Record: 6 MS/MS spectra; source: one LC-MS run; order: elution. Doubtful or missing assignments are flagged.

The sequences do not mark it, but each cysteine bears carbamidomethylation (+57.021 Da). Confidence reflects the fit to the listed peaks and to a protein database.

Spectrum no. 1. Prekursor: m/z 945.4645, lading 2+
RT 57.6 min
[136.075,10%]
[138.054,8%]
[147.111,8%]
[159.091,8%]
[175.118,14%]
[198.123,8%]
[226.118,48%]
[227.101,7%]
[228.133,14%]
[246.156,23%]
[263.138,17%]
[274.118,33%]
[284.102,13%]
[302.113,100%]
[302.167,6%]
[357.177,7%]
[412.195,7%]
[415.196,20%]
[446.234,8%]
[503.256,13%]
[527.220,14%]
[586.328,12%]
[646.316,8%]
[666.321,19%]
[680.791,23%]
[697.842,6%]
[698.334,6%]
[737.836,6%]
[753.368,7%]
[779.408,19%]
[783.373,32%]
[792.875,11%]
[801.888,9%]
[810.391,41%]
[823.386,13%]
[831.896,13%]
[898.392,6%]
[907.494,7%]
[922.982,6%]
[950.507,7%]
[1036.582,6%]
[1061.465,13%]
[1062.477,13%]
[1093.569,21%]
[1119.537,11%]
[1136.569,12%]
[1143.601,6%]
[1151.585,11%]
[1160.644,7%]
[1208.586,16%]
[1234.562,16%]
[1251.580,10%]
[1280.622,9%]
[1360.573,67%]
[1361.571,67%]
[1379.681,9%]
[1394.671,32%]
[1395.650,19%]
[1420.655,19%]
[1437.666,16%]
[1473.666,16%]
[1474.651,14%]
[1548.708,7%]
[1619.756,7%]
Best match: LNPQWDGEK[+43.0058]LYQEAR
Est. probability: 0.80
Peak identities:
[136.075,10%] [imm. Y]
[138.054,8%] [?]
[147.111,8%] [?]
[159.091,8%] [imm. W]
[175.118,14%] [y1]
[198.123,8%] [?]
[226.118,48%] [?]
[227.101,7%] [?]
[228.133,14%] [b2]
[246.156,23%] [y2]
[263.138,17%] [?]
[274.118,33%] [?]
[284.102,13%] [?]
[302.113,100%] [?]
[302.167,6%] [?]
[357.177,7%] [?]
[412.195,7%] [int(PQW)]
[415.196,20%] [?]
[446.234,8%] [?]
[503.256,13%] [y4]
[527.220,14%] [int(PQWD)]
[586.328,12%] [?]
[646.316,8%] [?]
[666.321,19%] [y5]
[680.791,23%] [?]
[697.842,6%] [?]
[698.334,6%] [?]
[737.836,6%] [?]
[753.368,7%] [?]
[779.408,19%] [y6]
[783.373,32%] [y12(2+)]
[792.875,11%] [?]
[801.888,9%] [?]
[810.391,41%] [?]
[823.386,13%] [y13-NH3(2+)]
[831.896,13%] [y13(2+)]
[898.392,6%] [?]
[907.494,7%] [?]
[922.982,6%] [?]
[950.507,7%] [y7]
[1036.582,6%] [?]
[1061.465,13%] [?]
[1062.477,13%] [?]
[1093.569,21%] [?]
[1119.537,11%] [y9-NH3]
[1136.569,12%] [y9]
[1143.601,6%] [?]
[1151.585,11%] [?]
[1160.644,7%] [?]
[1208.586,16%] [?]
[1234.562,16%] [y10-NH3]
[1251.580,10%] [y10]
[1280.622,9%] [?]
[1360.573,67%] [?]
[1361.571,67%] [?]
[1379.681,9%] [?]
[1394.671,32%] [?]
[1395.650,19%] [?]
[1420.655,19%] [y11-NH3]
[1437.666,16%] [y11]
[1473.666,16%] [?]
[1474.651,14%] [?]
[1548.708,7%] [y12-NH3]
[1619.756,7%] [?]

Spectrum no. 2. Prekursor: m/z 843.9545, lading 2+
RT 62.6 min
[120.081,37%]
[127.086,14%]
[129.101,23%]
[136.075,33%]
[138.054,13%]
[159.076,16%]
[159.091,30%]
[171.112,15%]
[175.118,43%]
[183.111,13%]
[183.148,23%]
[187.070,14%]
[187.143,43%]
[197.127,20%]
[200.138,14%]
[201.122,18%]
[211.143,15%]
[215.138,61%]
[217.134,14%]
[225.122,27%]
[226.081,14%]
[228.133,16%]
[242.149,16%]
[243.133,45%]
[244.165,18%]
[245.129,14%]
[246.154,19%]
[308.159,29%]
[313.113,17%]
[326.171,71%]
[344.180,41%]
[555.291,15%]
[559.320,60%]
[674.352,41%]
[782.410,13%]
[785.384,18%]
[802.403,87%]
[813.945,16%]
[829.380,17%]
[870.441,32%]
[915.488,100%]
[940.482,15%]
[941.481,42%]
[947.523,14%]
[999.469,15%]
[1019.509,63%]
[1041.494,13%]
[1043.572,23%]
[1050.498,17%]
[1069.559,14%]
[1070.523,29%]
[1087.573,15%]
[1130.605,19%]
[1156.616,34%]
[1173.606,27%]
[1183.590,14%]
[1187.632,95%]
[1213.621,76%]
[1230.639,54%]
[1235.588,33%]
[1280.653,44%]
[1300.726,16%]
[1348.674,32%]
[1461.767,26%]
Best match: ELTIGSK[+43.0058]LQDAEIAR
Est. probability: 0.90
Peak identities:
[120.081,37%] [?]
[127.086,14%] [?]
[129.101,23%] [?]
[136.075,33%] [?]
[138.054,13%] [?]
[159.076,16%] [int(DA-CO)]
[159.091,30%] [?]
[171.112,15%] [int(IG)]
[175.118,43%] [y1]
[183.111,13%] [?]
[183.148,23%] [?]
[187.070,14%] [int(DA)]
[187.143,43%] [?]
[197.127,20%] [?]
[200.138,14%] [?]
[201.122,18%] [?]
[211.143,15%] [?]
[215.138,61%] [a2]
[217.134,14%] [?]
[225.122,27%] [b2-H2O]
[226.081,14%] [?]
[228.133,16%] [?]
[242.149,16%] [int(LQ)]
[243.133,45%] [b2]
[244.165,18%] [?]
[245.129,14%] [?]
[246.154,19%] [y2]
[308.159,29%] [?]
[313.113,17%] [?]
[326.171,71%] [b3-H2O]
[344.180,41%] [b3]
[555.291,15%] [?]
[559.320,60%] [y5]
[674.352,41%] [y6]
[782.410,13%] [?]
[785.384,18%] [y7-NH3]
[802.403,87%] [y7]
[813.945,16%] [?]
[829.380,17%] [?]
[870.441,32%] [?]
[915.488,100%] [y8]
[940.482,15%] [?]
[941.481,42%] [?]
[947.523,14%] [?]
[999.469,15%] [?]
[1019.509,63%] [?]
[1041.494,13%] [?]
[1043.572,23%] [?]
[1050.498,17%] [?]
[1069.559,14%] [y9-NH3]
[1070.523,29%] [?]
[1087.573,15%] [?]
[1130.605,19%] [?]
[1156.616,34%] [?]
[1173.606,27%] [y10]
[1183.590,14%] [?]
[1187.632,95%] [?]
[1213.621,76%] [y11-NH3]
[1230.639,54%] [y11]
[1235.588,33%] [?]
[1280.653,44%] [?]
[1300.726,16%] [?]
[1348.674,32%] [?]
[1461.767,26%] [?]

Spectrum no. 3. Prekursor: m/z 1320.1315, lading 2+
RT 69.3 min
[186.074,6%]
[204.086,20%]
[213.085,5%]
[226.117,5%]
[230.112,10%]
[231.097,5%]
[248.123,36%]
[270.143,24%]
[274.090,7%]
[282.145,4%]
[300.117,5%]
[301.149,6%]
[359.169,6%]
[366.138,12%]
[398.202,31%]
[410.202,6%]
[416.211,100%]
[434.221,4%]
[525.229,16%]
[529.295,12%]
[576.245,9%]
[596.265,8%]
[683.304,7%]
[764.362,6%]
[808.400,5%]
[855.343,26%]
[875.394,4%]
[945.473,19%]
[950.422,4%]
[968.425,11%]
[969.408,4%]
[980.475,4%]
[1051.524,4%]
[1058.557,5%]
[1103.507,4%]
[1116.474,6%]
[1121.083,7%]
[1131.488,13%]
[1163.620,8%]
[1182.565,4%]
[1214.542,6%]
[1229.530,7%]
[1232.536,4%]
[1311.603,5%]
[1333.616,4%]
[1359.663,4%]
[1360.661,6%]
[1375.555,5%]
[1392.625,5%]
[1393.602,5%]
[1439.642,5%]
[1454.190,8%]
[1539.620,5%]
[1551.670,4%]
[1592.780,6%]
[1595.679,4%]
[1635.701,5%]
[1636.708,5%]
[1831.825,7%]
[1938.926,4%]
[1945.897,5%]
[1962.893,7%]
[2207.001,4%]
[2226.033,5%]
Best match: NFPPSQDASGDLYTTSSQLTLPATQ
Est. probability: 0.90
Peak identities:
[186.074,6%] [?]
[204.086,20%] [?]
[213.085,5%] [?]
[226.117,5%] [?]
[230.112,10%] [y2-H2O]
[231.097,5%] [y2-NH3]
[248.123,36%] [y2]
[270.143,24%] [int(PAT)]
[274.090,7%] [?]
[282.145,4%] [int(PPS)]
[300.117,5%] [?]
[301.149,6%] [y3-H2O]
[359.169,6%] [b3]
[366.138,12%] [?]
[398.202,31%] [y4-H2O]
[410.202,6%] [int(PPSQ)]
[416.211,100%] [y4]
[434.221,4%] [?]
[525.229,16%] [int(PPSQD)]
[529.295,12%] [y5]
[576.245,9%] [?]
[596.265,8%] [int(PPSQDA)]
[683.304,7%] [?]
[764.362,6%] [?]
[808.400,5%] [?]
[855.343,26%] [?]
[875.394,4%] [?]
[945.473,19%] [?]
[950.422,4%] [?]
[968.425,11%] [?]
[969.408,4%] [?]
[980.475,4%] [?]
[1051.524,4%] [?]
[1058.557,5%] [?]
[1103.507,4%] [?]
[1116.474,6%] [?]
[1121.083,7%] [?]
[1131.488,13%] [?]
[1163.620,8%] [?]
[1182.565,4%] [?]
[1214.542,6%] [?]
[1229.530,7%] [b12]
[1232.536,4%] [?]
[1311.603,5%] [parent-NH3(2+)]
[1333.616,4%] [?]
[1359.663,4%] [?]
[1360.661,6%] [?]
[1375.555,5%] [?]
[1392.625,5%] [?]
[1393.602,5%] [?]
[1439.642,5%] [?]
[1454.190,8%] [?]
[1539.620,5%] [?]
[1551.670,4%] [?]
[1592.780,6%] [?]
[1595.679,4%] [?]
[1635.701,5%] [?]
[1636.708,5%] [?]
[1831.825,7%] [?]
[1938.926,4%] [?]
[1945.897,5%] [?]
[1962.893,7%] [?]
[2207.001,4%] [b21-NH3]
[2226.033,5%] [?]

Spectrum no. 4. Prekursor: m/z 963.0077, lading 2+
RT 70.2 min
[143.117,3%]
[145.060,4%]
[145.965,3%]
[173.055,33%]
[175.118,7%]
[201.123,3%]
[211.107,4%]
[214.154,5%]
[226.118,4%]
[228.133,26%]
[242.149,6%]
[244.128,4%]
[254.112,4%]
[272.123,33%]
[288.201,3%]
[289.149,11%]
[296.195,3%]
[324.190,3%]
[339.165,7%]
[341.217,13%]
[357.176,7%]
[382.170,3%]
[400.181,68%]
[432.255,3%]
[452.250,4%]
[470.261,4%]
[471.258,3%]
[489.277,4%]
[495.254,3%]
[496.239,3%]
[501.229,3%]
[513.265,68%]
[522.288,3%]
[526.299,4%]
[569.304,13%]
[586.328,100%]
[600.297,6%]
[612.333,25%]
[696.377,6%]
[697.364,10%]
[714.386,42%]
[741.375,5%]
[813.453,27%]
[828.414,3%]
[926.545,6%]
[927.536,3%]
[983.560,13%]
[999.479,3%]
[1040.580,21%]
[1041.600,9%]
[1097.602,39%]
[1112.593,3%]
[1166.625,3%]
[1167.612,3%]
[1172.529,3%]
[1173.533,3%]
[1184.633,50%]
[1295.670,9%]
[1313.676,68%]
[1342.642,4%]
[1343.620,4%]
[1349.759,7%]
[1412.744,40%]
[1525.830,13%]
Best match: unassigned

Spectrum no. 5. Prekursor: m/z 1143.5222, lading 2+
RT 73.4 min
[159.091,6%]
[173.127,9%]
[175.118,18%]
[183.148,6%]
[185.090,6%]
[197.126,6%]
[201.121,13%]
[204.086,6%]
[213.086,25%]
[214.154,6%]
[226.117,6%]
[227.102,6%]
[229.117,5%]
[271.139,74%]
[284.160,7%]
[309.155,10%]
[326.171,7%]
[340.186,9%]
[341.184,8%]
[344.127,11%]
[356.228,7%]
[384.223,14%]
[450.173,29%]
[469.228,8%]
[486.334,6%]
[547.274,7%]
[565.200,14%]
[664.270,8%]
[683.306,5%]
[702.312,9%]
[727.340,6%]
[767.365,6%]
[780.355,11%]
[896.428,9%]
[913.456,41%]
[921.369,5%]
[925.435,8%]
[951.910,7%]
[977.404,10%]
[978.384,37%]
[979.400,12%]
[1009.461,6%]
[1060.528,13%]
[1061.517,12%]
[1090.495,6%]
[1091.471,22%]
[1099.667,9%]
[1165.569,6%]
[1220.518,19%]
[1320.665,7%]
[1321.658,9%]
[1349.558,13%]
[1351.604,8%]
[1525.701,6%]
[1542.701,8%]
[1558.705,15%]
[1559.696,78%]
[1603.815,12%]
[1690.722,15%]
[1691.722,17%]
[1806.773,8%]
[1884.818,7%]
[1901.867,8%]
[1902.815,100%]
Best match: AAQLPDMPLEELGQQ[+0.9840]VDCDR
Est. probability: 0.55
Also possible: AAQLPDMPLEELGQ[+0.9840]QVDCDR, probability 0.45
Too few site-determining ions to place the modification firmly.
Peak identities (top candidate):
[159.091,6%] [?]
[173.127,9%] [?]
[175.118,18%] [y1]
[183.148,6%] [?]
[185.090,6%] [int(PD-CO)]
[197.126,6%] [?]
[201.121,13%] [int(Q[+0.9840]V-CO)]
[204.086,6%] [?]
[213.086,25%] [int(PD)]
[214.154,6%] [?]
[226.117,6%] [?]
[227.102,6%] [?]
[229.117,5%] [int(Q[+0.9840]V)]
[271.139,74%] [b3]
[284.160,7%] [?]
[309.155,10%] [?]
[326.171,7%] [int(LPD)]
[340.186,9%] [int(PLE)]
[341.184,8%] [?]
[344.127,11%] [int(PDM)]
[356.228,7%] [a4]
[384.223,14%] [b4]
[450.173,29%] [y3]
[469.228,8%] [int(PLEE)]
[486.334,6%] [?]
[547.274,7%] [?]
[565.200,14%] [y4]
[664.270,8%] [y5]
[683.306,5%] [int(PDMPLE)]
[702.312,9%] [?]
[727.340,6%] [b7]
[767.365,6%] [?]
[780.355,11%] [y13(2+)]
[896.428,9%] [?]
[913.456,41%] [?]
[921.369,5%] [y7]
[925.435,8%] [?]
[951.910,7%] [y16(2+)]
[977.404,10%] [?]
[978.384,37%] [y8]
[979.400,12%] [?]
[1009.461,6%] [?]
[1060.528,13%] [?]
[1061.517,12%] [?]
[1090.495,6%] [?]
[1091.471,22%] [y9]
[1099.667,9%] [?]
[1165.569,6%] [?]
[1220.518,19%] [y10]
[1320.665,7%] [?]
[1321.658,9%] [?]
[1349.558,13%] [y11]
[1351.604,8%] [?]
[1525.701,6%] [?]
[1542.701,8%] [?]
[1558.705,15%] [?]
[1559.696,78%] [y13]
[1603.815,12%] [?]
[1690.722,15%] [y14]
[1691.722,17%] [y14+i]
[1806.773,8%] [?]
[1884.818,7%] [y16-H2O]
[1901.867,8%] [?]
[1902.815,100%] [y16]

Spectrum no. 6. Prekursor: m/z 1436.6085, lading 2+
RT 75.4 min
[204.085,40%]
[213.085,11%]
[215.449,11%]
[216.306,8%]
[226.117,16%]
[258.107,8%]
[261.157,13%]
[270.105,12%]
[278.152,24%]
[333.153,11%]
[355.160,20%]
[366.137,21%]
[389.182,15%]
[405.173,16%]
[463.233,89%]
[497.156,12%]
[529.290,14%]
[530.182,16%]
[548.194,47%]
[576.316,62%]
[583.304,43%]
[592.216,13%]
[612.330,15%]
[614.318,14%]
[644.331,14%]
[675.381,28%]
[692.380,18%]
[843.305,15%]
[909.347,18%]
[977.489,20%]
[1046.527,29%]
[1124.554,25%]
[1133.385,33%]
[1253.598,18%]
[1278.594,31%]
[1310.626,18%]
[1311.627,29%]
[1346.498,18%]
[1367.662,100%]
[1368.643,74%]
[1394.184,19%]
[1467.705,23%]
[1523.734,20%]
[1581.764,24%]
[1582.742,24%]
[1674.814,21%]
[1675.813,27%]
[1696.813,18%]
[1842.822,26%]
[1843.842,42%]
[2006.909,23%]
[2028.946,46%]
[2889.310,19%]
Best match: ASPDGYDCYFDN[+0.9840]VGGEFSNTVIGQMK
Est. probability: 0.30
Peak identities:
[204.085,40%] [?]
[213.085,11%] [?]
[215.449,11%] [?]
[216.306,8%] [?]
[226.117,16%] [?]
[258.107,8%] [?]
[261.157,13%] [?]
[270.105,12%] [int(PDG)]
[278.152,24%] [y2]
[333.153,11%] [?]
[355.160,20%] [?]
[366.137,21%] [?]
[389.182,15%] [y3-NH3]
[405.173,16%] [?]
[463.233,89%] [y4]
[497.156,12%] [?]
[529.290,14%] [?]
[530.182,16%] [?]
[548.194,47%] [int(PDGYD)]
[576.316,62%] [y5]
[583.304,43%] [?]
[592.216,13%] [?]
[612.330,15%] [?]
[614.318,14%] [?]
[644.331,14%] [?]
[675.381,28%] [y6]
[692.380,18%] [?]
[843.305,15%] [?]
[909.347,18%] [?]
[977.489,20%] [y9]
[1046.527,29%] [?]
[1124.554,25%] [?]
[1133.385,33%] [?]
[1253.598,18%] [y11]
[1278.594,31%] [?]
[1310.626,18%] [y12]
[1311.627,29%] [y12+i]
[1346.498,18%] [?]
[1367.662,100%] [y13]
[1368.643,74%] [?]
[1394.184,19%] [?]
[1467.705,23%] [?]
[1523.734,20%] [?]
[1581.764,24%] [y15]
[1582.742,24%] [?]
[1674.814,21%] [?]
[1675.813,27%] [?]
[1696.813,18%] [y16]
[1842.822,26%] [?]
[1843.842,42%] [y17]
[2006.909,23%] [y18]
[2028.946,46%] [?]
[2889.310,19%] [?]

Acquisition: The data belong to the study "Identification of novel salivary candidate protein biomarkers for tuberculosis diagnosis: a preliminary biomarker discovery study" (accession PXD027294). The sample is from Homo sapiens. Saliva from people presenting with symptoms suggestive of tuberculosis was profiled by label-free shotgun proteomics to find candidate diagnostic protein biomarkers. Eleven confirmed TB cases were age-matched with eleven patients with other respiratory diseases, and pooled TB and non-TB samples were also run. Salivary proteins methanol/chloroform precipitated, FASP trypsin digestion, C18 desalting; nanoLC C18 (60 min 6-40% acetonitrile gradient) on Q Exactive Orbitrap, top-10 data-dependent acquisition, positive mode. Conditions of this sample: material: saliva. The protease here was trypsin. The instrument was Q Exactive, and the fragmentation method was HCD.